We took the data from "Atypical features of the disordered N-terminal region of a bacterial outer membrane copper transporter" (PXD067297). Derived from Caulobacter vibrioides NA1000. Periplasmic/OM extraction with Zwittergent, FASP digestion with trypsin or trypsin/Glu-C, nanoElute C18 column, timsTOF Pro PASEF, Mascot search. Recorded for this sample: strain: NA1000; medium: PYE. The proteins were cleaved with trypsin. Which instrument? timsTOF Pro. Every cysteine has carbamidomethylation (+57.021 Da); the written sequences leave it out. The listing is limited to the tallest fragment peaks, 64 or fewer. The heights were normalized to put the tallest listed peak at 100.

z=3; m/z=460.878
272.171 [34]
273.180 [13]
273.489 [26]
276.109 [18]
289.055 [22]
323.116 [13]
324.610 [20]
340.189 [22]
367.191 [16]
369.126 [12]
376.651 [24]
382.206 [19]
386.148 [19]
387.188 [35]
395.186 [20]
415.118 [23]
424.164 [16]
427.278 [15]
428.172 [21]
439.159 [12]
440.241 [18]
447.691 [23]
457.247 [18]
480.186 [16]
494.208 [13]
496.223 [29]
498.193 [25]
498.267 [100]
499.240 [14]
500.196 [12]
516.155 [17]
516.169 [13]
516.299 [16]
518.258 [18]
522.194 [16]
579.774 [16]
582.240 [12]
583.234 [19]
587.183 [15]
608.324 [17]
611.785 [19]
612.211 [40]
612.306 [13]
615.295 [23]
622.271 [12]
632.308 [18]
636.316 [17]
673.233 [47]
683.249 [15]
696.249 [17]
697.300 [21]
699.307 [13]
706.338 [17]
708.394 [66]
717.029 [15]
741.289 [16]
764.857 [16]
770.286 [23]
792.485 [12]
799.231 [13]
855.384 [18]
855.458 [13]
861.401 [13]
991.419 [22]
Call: SADDHM[+15.9949]PLPEPR
Confidence: 0.90
Mods: oxidation on M6
Calculated monoisotopic mass: 1379.6140 Da
Matched intensity: 24%
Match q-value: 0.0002
Protein: Type I protein secretion ATP-binding protein RsaD (rsaD, A0A0H3C5F7)
Organism: Caulobacter vibrioides
Neutral mass: 1379.612 Da
Interpreted peaks:
272.171 [34] [y2]
273.180 [13] [?]
273.489 [26] [?]
276.109 [18] [?]
289.055 [22] [?]
323.116 [13] [?]
324.610 [20] [?]
340.189 [22] [internal LPE]
367.191 [16] [?]
369.126 [12] [?]
376.651 [24] [?]
382.206 [19] [?]
386.148 [19] [?]
387.188 [35] [?]
395.186 [20] [?]
415.118 [23] [?]
424.164 [16] [?]
427.278 [15] [?]
428.172 [21] [?]
439.159 [12] [internal ADDH]
440.241 [18] [?]
447.691 [23] [?]
457.247 [18] [?]
480.186 [16] [?]
494.208 [13] [?]
496.223 [29] [?]
498.193 [25] [?]
498.267 [100] [y4]
499.240 [14] [?]
500.196 [12] [?]
516.155 [17] [?]
516.169 [13] [?]
516.299 [16] [?]
518.258 [18] [?]
522.194 [16] [?]
579.774 [16] [?]
582.240 [12] [?]
583.234 [19] [?]
587.183 [15] [?]
608.324 [17] [?]
611.785 [19] [y10++]
612.211 [40] [?]
612.306 [13] [?]
615.295 [23] [?]
622.271 [12] [?]
632.308 [18] [?]
636.316 [17] [?]
673.233 [47] [b6]
683.249 [15] [?]
696.249 [17] [?]
697.300 [21] [?]
699.307 [13] [?]
706.338 [17] [?]
708.394 [66] [y6]
717.029 [15] [?]
741.289 [16] [?]
764.857 [16] [?]
770.286 [23] [b7]
792.485 [12] [?]
799.231 [13] [?]
855.384 [18] [?]
855.458 [13] [?]
861.401 [13] [?]
991.419 [22] [?]